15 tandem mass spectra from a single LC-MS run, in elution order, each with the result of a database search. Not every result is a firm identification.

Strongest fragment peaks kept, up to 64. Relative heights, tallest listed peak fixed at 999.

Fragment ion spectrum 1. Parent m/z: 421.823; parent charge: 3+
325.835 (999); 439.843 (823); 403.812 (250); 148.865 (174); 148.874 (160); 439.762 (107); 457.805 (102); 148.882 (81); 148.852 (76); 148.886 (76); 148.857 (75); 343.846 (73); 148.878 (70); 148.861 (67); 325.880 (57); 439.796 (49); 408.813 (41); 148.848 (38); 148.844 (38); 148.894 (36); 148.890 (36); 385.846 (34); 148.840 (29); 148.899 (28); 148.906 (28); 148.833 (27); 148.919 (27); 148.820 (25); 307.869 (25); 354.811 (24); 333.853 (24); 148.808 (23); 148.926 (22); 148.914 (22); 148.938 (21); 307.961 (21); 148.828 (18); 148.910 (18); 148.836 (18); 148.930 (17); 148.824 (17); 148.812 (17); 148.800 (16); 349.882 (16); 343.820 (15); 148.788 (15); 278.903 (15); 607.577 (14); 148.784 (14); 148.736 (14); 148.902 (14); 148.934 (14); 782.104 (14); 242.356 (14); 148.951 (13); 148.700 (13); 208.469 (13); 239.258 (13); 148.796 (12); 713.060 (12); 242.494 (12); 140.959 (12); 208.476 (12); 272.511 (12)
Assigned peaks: nothing assigned
ID: unassigned

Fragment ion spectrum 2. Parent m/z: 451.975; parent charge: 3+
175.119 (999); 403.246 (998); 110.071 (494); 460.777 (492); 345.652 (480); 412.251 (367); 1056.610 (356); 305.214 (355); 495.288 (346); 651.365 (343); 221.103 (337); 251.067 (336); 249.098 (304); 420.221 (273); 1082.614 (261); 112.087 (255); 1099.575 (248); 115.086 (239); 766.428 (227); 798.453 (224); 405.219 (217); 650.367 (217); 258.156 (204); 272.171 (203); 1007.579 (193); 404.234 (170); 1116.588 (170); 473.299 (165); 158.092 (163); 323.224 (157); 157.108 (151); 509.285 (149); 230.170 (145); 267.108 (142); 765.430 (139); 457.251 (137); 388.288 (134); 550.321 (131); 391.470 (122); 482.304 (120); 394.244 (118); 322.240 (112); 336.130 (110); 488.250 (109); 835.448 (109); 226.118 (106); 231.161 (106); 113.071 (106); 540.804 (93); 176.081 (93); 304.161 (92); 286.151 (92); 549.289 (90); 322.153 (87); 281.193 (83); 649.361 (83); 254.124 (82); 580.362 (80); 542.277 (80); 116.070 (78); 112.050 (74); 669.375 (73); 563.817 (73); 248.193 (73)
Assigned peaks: nothing assigned
ID: unidentified

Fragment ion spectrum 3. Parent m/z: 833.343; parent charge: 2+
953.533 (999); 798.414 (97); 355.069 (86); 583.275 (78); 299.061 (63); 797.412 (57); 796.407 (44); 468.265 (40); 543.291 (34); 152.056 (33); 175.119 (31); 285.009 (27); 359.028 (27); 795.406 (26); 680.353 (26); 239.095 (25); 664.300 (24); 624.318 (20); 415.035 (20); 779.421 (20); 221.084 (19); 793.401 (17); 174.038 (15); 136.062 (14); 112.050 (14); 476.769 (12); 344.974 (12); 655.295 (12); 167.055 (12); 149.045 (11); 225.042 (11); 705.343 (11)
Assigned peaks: nothing assigned
ID: unknown

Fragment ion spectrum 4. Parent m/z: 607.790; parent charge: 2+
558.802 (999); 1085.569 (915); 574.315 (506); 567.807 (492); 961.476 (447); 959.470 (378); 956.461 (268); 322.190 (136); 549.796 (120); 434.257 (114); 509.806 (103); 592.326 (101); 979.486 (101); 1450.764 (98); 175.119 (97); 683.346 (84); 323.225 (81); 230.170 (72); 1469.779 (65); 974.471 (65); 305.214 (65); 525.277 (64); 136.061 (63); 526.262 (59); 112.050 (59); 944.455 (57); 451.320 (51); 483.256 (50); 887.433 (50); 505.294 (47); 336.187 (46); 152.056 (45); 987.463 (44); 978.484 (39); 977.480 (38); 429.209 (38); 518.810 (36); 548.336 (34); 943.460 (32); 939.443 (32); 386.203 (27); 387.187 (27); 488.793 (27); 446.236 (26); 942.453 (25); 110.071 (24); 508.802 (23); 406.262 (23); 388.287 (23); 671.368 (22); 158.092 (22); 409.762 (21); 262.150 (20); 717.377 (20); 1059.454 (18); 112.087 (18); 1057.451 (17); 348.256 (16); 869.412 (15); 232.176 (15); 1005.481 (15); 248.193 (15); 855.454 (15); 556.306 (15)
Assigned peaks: 175.119: y1 +R; 262.150: y2 +S; 446.236: y4 +PS; 434.257: b1 +(+304.21)-E; 505.294: b2 +A; 158.092: y1-NH3; 429.209: y4-NH3; 525.277: y5-H2O; 526.262: y5-NH3; 683.346: y7-H3PO4; 574.315: b3-H3PO4; 671.368: b4-H3PO4; 855.454: b6-H3PO4; 406.262: a1; 558.802: prec-H3PO4++; 112.087: immonium R-NH3; 305.214: intact tag
ID: (+304.21)-EAS(+79.97)PPSSR [95%]
PTMs: a TMTpro tag on the N-terminus and phosphorylation on S3
Monoisotopic mass: 1213.5665 Da

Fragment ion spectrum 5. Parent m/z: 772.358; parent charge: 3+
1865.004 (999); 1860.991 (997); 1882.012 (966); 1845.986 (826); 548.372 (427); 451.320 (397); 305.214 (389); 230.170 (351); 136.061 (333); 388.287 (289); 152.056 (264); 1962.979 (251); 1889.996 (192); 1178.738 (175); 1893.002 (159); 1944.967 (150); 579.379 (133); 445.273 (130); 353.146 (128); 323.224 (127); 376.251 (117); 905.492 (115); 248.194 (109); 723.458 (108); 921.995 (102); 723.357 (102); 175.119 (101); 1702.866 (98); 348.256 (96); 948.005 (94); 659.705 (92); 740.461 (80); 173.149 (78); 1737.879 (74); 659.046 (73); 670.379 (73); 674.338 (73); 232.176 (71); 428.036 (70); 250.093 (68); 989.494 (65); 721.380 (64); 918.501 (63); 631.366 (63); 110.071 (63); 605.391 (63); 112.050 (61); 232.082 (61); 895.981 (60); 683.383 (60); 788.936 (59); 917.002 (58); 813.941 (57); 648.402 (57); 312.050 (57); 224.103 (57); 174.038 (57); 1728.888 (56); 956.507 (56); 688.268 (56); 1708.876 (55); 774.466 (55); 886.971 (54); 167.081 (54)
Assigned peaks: nothing assigned
ID: unassigned

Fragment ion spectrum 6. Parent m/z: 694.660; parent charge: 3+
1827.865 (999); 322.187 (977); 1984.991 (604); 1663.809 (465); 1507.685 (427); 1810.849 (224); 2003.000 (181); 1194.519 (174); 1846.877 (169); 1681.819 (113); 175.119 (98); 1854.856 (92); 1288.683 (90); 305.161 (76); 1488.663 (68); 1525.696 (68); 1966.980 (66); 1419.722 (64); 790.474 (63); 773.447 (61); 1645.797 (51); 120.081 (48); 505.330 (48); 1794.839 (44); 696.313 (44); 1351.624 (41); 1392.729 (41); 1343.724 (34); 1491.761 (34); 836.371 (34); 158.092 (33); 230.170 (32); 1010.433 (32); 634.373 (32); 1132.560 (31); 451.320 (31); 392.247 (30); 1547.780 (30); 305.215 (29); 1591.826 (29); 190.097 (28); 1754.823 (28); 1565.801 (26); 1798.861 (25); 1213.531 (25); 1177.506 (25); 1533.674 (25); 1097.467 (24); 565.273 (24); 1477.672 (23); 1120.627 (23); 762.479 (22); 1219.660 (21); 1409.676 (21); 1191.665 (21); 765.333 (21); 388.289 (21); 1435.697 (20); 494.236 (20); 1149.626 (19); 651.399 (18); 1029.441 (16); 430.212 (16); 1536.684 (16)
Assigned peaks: 175.119: y1 +R; 322.187: y2 +F; 494.236: y4 +GD; 565.273: y5 +A; 696.313: y6 +M; 392.247: b1 +(+304.21)-S; 505.330: b2 +L; 634.373: b3 +E; 790.474: b4 +R; 1219.660: b9; 158.092: y1-NH3; 305.161: y2-NH3; 765.333: y7-H3PO4; 836.371: y8-H3PO4; 1010.433: y10-H3PO4; 1097.467: y11-H3PO4; 1194.519: y12-H3PO4; 773.447: b4-NH3; 1288.683: b10-H3PO4; 1419.722: b11-H3PO4; 1547.780: b13-H3PO4; 762.479: a4; 1191.665: a9; 120.081: immonium F; 305.215: intact tag
ID: (+304.21)-SLERPSSSAS(+79.97)MAGDFR [95%]
PTMs: a TMTpro tag on the N-terminus and phosphorylation on S10
Monoisotopic mass: 2080.9574 Da

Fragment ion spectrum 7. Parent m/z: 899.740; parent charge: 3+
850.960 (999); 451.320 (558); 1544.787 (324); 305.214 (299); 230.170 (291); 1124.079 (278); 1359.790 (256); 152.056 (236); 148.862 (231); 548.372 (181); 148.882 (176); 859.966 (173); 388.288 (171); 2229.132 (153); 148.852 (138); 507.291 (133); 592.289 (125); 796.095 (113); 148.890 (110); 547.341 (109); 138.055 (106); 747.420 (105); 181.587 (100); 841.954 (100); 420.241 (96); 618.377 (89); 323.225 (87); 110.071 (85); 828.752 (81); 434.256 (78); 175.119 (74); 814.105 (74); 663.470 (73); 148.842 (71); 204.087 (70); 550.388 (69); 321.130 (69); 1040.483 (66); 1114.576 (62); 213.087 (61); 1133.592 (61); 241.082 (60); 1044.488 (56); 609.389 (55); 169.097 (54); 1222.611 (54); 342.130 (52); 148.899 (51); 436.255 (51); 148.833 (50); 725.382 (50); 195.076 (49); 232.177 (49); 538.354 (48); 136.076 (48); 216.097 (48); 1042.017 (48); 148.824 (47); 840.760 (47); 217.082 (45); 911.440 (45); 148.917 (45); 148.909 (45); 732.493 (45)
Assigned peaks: nothing assigned
ID: unidentified

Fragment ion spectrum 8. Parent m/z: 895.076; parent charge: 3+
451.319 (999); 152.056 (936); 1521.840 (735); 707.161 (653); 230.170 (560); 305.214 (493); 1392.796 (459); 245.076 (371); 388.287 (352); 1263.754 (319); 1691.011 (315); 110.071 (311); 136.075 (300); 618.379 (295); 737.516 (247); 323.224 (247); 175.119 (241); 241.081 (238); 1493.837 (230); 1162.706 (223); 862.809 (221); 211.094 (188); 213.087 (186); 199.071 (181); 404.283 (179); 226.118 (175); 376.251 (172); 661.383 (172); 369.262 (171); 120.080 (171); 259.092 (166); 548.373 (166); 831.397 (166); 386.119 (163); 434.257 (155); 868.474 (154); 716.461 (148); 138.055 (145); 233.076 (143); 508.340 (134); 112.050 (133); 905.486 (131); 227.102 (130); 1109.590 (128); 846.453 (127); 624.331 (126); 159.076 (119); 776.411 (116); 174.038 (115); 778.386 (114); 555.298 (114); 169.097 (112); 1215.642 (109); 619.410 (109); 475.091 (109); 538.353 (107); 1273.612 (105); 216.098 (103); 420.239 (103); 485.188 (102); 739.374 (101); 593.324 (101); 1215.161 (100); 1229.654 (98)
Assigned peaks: 737.516: b1 +(+304.21)-K(+304.21); 369.262: b1++; 1162.706: b5; 1263.754: b6 +T; 1392.796: b7 +E; 1521.840: b8 +E; 245.076: y2-H2O; 846.453: b10-H3PO4++; 1493.837: a8; 305.214: intact tag
ID: (+304.21)-K(+304.21)PAQETEETS(+79.97)SQESAEED [45%] / (+304.21)-K(+304.21)PAQETEETSSQES(+79.97)AEED [20%] / (+304.21)-K(+304.21)PAQETEET(+79.97)SSQESAEED [10%] / (+304.21)-K(+304.21)PAQETEETSS(+79.97)QESAEED [10%]
The peaks do not settle the modification site.

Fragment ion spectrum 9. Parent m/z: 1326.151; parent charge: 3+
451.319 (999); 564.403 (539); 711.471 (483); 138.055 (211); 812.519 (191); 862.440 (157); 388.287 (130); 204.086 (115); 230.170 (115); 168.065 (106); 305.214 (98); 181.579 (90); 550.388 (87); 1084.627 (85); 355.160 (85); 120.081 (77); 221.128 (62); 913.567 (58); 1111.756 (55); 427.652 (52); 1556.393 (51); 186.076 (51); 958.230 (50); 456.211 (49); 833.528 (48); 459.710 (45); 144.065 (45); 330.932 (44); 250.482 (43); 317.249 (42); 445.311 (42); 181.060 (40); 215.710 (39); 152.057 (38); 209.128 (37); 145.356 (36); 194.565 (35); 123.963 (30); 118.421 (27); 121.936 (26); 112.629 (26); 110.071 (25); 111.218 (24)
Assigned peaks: nothing assigned
ID: unknown

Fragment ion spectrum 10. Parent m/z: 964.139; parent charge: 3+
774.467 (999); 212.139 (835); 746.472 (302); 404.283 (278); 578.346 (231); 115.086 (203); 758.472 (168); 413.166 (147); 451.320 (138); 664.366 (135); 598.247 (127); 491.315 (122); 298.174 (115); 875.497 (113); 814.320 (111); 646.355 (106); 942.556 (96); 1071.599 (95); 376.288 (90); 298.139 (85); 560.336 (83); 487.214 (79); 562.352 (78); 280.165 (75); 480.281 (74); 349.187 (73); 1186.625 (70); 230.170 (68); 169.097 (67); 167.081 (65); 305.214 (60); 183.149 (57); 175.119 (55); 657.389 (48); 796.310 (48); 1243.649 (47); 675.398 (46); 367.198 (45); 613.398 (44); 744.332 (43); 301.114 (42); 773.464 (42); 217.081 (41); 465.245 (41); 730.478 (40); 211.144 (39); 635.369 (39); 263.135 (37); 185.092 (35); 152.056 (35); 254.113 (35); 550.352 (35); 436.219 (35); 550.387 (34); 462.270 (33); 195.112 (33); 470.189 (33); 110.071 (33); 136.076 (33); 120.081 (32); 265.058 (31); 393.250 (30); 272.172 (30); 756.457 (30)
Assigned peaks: nothing assigned
ID: unidentified

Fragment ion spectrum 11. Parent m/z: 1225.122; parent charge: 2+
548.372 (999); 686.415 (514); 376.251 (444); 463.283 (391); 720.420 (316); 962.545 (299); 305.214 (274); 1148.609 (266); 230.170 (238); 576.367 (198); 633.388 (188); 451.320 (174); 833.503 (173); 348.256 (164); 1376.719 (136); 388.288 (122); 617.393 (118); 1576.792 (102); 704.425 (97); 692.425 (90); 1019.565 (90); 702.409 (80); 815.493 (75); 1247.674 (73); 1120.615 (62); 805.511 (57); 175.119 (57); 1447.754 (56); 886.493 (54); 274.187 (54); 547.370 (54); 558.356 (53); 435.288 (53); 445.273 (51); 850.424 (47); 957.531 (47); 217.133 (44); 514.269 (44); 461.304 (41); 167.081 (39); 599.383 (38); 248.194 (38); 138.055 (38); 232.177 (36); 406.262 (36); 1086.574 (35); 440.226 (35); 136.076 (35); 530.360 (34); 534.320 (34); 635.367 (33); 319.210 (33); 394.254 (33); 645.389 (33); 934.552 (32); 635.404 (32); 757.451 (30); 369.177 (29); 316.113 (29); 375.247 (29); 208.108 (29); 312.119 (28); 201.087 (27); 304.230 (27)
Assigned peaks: 451.320: y1 +K(+304.21); 548.372: y2 +P; 635.404: y3 +S; 376.251: b1 +(+304.21)-A; 463.283: b2 +S; 576.367: b3 +L; 633.388: b4 +G; 720.420: b5 +S; 833.503: b6 +L; 962.545: b7 +E; 1019.565: b8 +G; 1148.609: b9 +E; 1247.674: b10 +V; 1376.719: b11 +E; 1447.754: b12 +A; 1576.792: b13 +E; 530.360: y2-H2O; 617.393: y3-H2O; 704.425: y4-H3PO4; 445.273: b2-H2O; 558.356: b3-H2O; 702.409: b5-H2O; 815.493: b6-H2O; 348.256: a1; 435.288: a2; 692.425: a5; 805.511: a6; 934.552: a7; 1120.615: a9; 201.087: int(EA); 316.113: int(EGE); 305.214: intact tag
ID: (+304.21)-ASLGSLEGEVEAEAS(+79.97)SPK(+304.21) [50%] / (+304.21)-ASLGSLEGEVEAEASS(+79.97)PK(+304.21) [45%]
The peaks do not settle the modification site.

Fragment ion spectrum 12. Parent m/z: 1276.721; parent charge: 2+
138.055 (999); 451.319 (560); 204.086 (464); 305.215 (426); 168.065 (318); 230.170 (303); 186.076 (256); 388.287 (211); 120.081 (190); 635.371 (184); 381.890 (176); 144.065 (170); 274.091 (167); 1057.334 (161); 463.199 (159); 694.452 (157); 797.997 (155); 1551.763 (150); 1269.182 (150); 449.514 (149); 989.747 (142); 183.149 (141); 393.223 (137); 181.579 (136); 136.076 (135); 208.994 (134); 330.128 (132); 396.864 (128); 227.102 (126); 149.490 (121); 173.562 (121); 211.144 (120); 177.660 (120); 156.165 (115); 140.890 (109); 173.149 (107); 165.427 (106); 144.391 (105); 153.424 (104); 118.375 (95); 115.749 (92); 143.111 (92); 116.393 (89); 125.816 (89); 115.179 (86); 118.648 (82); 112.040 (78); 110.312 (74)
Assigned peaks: nothing assigned
ID: no confident match

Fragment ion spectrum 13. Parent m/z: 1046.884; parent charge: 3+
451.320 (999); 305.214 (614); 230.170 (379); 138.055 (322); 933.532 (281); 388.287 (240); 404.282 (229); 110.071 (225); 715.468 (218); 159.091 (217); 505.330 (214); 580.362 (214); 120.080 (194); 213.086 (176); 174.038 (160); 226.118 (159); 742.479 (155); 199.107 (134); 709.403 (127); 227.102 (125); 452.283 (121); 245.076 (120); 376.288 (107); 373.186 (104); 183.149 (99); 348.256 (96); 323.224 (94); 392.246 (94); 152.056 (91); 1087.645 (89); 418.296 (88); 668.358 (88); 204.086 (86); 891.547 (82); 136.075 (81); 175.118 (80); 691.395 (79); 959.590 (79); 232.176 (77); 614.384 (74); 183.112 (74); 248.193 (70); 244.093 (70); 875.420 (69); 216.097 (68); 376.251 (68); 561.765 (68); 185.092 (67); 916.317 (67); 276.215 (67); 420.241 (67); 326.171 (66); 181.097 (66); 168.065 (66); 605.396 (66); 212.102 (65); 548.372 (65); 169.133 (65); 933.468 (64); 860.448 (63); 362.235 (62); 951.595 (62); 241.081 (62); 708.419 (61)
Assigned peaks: 451.320: y1 +K(+304.21); 580.362: y2 +E; 709.403: y3 +E; 404.282: b1 +(+304.21)-V; 505.330: b2 +T; 715.468: b4 +PL; 959.590: b6 +PF; 1087.645: b7 +Q; 691.395: y3-H2O; 376.288: a1; 373.186: int(PFQ); 110.071: immonium H; 120.080: immonium F; 305.214: intact tag
ID: (+304.21)-VTPLPFQPQASSHET(+79.97)LNVVEEK(+304.21) [35%] / (+304.21)-VTPLPFQPQASS(+79.97)HETLNVVEEK(+304.21) [30%] / (+304.21)-VTPLPFQPQAS(+79.97)SHETLNVVEEK(+304.21) [25%]
The peaks do not settle the modification site.

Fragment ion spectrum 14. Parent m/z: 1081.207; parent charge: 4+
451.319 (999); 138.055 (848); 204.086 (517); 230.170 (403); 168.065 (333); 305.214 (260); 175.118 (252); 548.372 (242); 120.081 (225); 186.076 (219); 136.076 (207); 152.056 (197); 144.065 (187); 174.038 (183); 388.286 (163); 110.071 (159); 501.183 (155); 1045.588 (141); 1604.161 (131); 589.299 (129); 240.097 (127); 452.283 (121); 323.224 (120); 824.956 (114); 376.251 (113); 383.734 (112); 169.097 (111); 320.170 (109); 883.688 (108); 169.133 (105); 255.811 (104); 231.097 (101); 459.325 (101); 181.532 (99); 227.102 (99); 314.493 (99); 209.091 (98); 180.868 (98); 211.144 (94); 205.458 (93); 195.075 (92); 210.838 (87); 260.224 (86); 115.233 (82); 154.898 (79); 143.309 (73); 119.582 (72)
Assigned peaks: nothing assigned
ID: unidentified

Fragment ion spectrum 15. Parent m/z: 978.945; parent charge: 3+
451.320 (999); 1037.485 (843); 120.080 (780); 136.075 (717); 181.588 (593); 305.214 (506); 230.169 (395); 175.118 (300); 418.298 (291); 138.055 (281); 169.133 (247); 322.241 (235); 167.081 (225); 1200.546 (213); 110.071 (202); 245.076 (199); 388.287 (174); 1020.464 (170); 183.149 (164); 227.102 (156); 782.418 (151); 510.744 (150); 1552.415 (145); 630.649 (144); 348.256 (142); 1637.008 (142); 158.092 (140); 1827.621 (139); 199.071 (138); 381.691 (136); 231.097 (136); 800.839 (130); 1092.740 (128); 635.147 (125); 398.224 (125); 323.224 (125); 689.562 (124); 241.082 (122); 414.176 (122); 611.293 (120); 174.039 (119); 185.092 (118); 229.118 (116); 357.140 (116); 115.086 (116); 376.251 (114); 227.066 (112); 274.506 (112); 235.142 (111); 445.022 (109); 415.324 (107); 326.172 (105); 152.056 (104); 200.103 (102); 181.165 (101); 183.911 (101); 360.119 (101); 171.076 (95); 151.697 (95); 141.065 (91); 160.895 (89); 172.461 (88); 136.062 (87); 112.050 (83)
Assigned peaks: nothing assigned
ID: no reliable match

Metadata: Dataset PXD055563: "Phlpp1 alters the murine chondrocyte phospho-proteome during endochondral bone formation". The sample material stems from Mus musculus. Experimental condition: material: chondrocytes; extract: phosphopeptide enriched (Fe-NTA); fraction: 03. Proteolysis: trypsin. The mass spectrometer used for acquisition was Orbitrap Fusion Lumos.